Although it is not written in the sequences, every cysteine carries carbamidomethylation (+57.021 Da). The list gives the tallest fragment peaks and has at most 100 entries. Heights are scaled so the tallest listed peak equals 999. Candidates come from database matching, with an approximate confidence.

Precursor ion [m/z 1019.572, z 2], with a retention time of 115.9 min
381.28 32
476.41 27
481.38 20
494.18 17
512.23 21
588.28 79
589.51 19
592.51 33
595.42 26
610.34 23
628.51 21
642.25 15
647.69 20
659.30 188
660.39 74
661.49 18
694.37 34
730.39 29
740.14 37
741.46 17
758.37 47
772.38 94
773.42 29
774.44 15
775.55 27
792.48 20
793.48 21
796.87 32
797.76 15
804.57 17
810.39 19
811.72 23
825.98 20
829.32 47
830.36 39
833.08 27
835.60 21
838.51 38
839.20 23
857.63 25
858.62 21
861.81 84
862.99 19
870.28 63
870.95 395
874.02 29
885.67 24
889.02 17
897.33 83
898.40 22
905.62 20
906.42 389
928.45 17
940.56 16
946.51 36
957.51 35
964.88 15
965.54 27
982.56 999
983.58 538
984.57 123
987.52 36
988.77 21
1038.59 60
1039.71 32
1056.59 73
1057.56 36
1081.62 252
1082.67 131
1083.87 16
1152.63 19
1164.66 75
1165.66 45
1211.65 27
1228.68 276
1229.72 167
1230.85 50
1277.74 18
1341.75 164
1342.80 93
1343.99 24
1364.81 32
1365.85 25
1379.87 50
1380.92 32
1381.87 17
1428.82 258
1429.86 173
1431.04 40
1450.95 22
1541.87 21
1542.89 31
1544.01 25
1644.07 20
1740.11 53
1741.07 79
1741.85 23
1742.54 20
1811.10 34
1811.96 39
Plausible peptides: {"VQAPTLSIM[+15.9949]VPLLARGLNE": 0.99}
Modifications: oxidation on M9
Elemental formula: C90H156N24O27S
Monoisotopic mass: 2037.1292 Da
Intensity explained: 71%
Cleavages seen: 11 of 18
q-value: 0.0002
Protein's organism: Schizosaccharomyces pombe
Order taken from the database: V1-Q2, P4-T5, P11-L12, R15-E19
Interpreted peaks: {"588.28": "y5", "610.34": "b6", "659.30": "y6", "660.39": "y6 13C", "772.38": "y7", "773.42": "y7 13C", "792.48": "b8-H2O", "793.48": "b8-NH3", "870.95": "y16++", "906.42": "y17++", "957.51": "b9", "965.54": "y9-NH3", "982.56": "y9", "983.58": "y9 13C", "1038.59": "b10-H2O", "1039.71": "b10-H2O 13C", "1056.59": "b10", "1057.56": "b10 13C", "1081.62": "y10", "1082.67": "y10 13C", "1211.65": "y11-NH3", "1228.68": "y11", "1229.72": "y11 13C", "1341.75": "y12", "1342.80": "y12 13C", "1379.87": "b13", "1380.92": "b13 13C", "1428.82": "y13", "1429.86": "y13 13C", "1450.95": "b14", "1541.87": "y14", "1740.11": "y16", "1811.10": "y17", "1811.96": "y17 13C"}

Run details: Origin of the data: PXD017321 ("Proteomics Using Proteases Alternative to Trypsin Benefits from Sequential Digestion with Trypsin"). In terms of species, the sample is from Schizosaccharomyces pombe OY26. The sample: strain: oy26; material: whole cell lysate; extract: in-gel digest with GluC. The proteins underwent Glu-C digestion. The mass spectrometer used was LTQ Orbitrap Elite, with CID as the fragmentation method. Fragments were measured at unit resolution, so match them within 0.5 m/z.